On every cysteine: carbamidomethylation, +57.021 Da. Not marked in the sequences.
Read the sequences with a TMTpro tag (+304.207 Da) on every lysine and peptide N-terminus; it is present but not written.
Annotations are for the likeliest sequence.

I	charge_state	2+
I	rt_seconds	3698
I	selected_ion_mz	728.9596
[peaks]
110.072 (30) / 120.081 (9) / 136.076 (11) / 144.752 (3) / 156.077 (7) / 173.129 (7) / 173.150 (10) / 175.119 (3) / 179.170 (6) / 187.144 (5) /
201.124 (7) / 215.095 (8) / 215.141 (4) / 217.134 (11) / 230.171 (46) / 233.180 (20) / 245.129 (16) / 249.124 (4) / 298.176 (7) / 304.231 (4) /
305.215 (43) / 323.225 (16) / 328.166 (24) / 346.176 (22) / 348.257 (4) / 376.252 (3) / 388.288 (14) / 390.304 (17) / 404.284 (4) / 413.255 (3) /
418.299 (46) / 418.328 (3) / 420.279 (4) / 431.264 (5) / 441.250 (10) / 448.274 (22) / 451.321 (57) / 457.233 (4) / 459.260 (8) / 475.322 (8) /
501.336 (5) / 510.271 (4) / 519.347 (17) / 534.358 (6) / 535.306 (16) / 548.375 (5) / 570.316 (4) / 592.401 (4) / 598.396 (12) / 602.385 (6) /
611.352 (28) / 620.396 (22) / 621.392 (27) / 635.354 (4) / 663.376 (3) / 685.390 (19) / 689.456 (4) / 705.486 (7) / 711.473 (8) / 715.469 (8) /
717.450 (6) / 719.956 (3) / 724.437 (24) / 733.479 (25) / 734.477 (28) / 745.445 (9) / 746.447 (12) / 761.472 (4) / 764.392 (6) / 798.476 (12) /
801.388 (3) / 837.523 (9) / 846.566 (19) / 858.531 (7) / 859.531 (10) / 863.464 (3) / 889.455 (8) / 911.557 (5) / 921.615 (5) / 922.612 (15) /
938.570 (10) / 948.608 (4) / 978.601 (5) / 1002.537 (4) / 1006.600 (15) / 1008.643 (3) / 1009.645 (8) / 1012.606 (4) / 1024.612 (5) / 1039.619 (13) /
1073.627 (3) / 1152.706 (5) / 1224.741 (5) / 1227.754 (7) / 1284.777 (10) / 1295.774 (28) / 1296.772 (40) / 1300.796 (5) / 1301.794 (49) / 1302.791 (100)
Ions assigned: 305.22 whole tag; 390.30 a1; 418.30 b1; 451.32 y1; 501.34 b2-H2O; 519.35 b2; 592.40 a3; 602.39 b3-H2O; 611.35 y2; 620.40 b3; 705.49 a4; 715.47 b4-H2O; 719.96 prec-H2O++; 724.44 y3; 733.48 b4; 837.52 y4; 846.57 b5; 938.57 y5; 978.60 a6; 1006.60 b6; 1039.62 y6
Interpretation: LTTLLCK
Match confidence: strong, 95%
Molecular formula: C53[13C]14H119N11[15N]4O17S
Calculated monoisotopic mass: 1455.8980 Da
Intensity explained: 30%
Backbone bonds with an ion: 6 of 6
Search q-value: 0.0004
Precursor neutral mass: 1455.905 Da
Order not fixed by the main ion series: none

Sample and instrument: The sample was obtained from Homo sapiens. Recorded for this sample: material: cells; health: childhood B cell precursor acute lymphoblastic leukemia; extract: soluble protein after heat treatment; fraction: 55. Protein cleavage by trypsin. Instrument and fragmentation method: Q Exactive HF, HCD.